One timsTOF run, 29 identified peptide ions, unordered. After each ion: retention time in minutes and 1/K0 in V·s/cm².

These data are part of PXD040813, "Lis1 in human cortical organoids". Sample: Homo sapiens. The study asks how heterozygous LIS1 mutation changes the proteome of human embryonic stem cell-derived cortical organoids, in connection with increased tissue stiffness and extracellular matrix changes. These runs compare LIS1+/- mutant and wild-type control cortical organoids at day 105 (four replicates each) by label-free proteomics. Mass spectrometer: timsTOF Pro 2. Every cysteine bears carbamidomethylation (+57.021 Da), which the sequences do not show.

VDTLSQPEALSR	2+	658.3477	32.4	0.917
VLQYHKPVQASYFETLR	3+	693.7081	46.8	0.874
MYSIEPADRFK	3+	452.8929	35.5	0.743
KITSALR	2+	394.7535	6.7	0.752
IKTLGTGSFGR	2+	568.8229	22.2	0.873
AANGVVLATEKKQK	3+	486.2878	7.2	0.766
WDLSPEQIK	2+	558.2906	47.8	0.849
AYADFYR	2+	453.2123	28.7	0.786
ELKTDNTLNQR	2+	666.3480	10.7	0.924
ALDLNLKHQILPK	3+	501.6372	45.4	0.762
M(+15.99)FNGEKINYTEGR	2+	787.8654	22.4	0.975
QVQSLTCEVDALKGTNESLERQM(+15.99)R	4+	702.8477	46.7	0.910
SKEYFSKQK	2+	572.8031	2.2	0.858
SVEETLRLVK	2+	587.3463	34.6	0.893
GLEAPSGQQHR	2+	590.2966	6.8	0.855
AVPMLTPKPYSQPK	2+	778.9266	33.9	1.049
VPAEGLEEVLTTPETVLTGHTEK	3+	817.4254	73.9	1.015
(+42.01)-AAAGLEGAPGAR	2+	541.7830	8.0	0.850
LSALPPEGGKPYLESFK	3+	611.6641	50.9	0.843
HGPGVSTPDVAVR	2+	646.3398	23.5	0.917
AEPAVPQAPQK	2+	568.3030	18.7	0.849
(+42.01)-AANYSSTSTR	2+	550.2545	15.2	0.859
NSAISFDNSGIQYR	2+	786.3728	45.8	0.972
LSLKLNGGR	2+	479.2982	21.2	0.828
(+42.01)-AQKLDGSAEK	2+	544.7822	3.6	0.843
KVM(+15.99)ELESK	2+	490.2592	3.9	0.805
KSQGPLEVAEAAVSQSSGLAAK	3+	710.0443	59.4	0.935
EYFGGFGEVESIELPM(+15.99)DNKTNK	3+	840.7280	63.1	0.932
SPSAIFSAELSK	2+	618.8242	47.2	0.897